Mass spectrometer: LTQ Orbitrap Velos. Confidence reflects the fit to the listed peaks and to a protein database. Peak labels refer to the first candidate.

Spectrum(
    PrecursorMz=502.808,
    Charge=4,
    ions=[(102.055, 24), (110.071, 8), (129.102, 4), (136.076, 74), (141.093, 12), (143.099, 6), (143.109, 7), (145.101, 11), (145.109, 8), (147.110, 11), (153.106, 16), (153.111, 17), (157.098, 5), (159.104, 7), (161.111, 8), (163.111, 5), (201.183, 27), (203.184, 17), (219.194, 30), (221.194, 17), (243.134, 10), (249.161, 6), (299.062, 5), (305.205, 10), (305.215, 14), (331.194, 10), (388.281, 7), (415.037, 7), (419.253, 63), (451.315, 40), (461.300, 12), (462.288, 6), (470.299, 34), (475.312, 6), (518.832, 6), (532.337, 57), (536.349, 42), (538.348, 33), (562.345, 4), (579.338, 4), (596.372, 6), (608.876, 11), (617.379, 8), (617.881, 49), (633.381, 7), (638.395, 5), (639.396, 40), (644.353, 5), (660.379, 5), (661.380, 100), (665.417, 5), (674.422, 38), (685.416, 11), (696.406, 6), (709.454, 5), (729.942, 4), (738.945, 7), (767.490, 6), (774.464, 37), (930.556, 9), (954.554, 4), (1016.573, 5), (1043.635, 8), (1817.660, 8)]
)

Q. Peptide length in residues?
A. Number of residues: 9.

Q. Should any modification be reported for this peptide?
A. Yes, the peptide is modified: an iTRAQ 8-plex tag on the N-terminus, an iTRAQ 8-plex tag on K6 and an iTRAQ 8-plex tag on K9.

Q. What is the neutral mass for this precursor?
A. In daltons, 2007.203, from (m/z − 1.00728) × 4.

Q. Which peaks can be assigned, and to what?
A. 451.315 [y1 +K[iTRAQ8plex]] | 538.348 [y2 +S] | 639.396 [y3 +T] | 536.349 [y4 2+ +K[iTRAQ8plex]] | 617.881 [y5 2+ +Y] | 674.422 [y6 2+ +I] | 738.945 [y7 2+ +E] | 419.253 [b1 +[iTRAQ8plex]-N] | 532.337 [b2 +L] | 661.380 [b3 +E] | 774.464 [b4 +I] | 685.416 [b6 2+ +YK[iTRAQ8plex]] | 608.876 [y5-H2O 2+] | 665.417 [y6-H2O 2+] | 729.942 [y7-H2O 2+] | 644.353 [b3-NH3] | 633.381 [a3] | 243.134 [int(LE)] | 596.372 [int(YK[iTRAQ8plex])] | 709.454 [int(IYK[iTRAQ8plex])] | 102.055 [imm(E)] | 136.076 [imm(Y)] | 305.215 [whole tag]

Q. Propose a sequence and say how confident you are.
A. [iTRAQ8plex]-NLEIYK[iTRAQ8plex]TSK[iTRAQ8plex]
Est. probability: 99%
Alternative assignments: none found